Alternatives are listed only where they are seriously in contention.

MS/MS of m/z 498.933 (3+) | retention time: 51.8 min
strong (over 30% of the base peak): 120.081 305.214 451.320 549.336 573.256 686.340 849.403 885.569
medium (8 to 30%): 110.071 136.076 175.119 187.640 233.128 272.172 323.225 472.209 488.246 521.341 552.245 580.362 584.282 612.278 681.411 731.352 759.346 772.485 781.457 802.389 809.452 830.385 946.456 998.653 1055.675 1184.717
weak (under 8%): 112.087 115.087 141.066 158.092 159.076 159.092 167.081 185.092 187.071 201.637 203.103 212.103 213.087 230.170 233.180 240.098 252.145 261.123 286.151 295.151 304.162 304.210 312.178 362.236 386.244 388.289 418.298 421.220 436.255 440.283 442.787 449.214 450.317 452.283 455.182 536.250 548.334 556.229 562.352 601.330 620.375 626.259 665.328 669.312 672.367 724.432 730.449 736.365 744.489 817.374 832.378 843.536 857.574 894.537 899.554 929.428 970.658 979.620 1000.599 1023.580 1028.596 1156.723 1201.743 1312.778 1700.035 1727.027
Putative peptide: (+304.21)-PFPYITC(+57.02)HR (confident, 99%)
Bond coverage: 7 of 8; Protein match: Drebrin (Dbn1, Q07266); Neutral mass: 1493.777 Da; Termini: one end was not made by the enzyme; Order not shown by the fragments: P1-F2
Annotated peaks:
  549.336 b2
  573.256 y4
  686.340 y5
  305.214 intact tag
  120.081 immonium F
  849.403 y6
  110.071 immonium H
  521.341 a2
  175.119 y1
  946.456 y7
  136.076 immonium Y
  809.452 b4
  233.128 int. PY-CO
  781.457 a4
  472.209 y3
  261.123 int. PY
  295.151 y2-NH3
  556.229 y4-NH3
  312.178 y2
  158.092 y1-NH3
  832.378 y6-NH3
  1023.580 b6
  669.312 y5-NH3
  455.182 y3-NH3
  112.087 immonium R-NH3
  929.428 y7-NH3

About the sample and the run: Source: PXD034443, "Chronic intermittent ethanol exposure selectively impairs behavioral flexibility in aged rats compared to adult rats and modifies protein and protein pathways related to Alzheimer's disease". Taxonomy: Rattus norvegicus. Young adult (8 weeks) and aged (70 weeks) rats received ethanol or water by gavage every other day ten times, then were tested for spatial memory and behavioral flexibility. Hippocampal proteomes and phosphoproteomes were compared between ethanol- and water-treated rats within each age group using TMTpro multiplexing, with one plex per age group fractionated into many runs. Experimental condition: material: hippocampus; time: young adult (8 weeks old at start); tmt mix: ethanol gavage and water gavage rats; fraction: 16. Digestion of the proteins employed trypsin. Spectrometer: Q Exactive HF.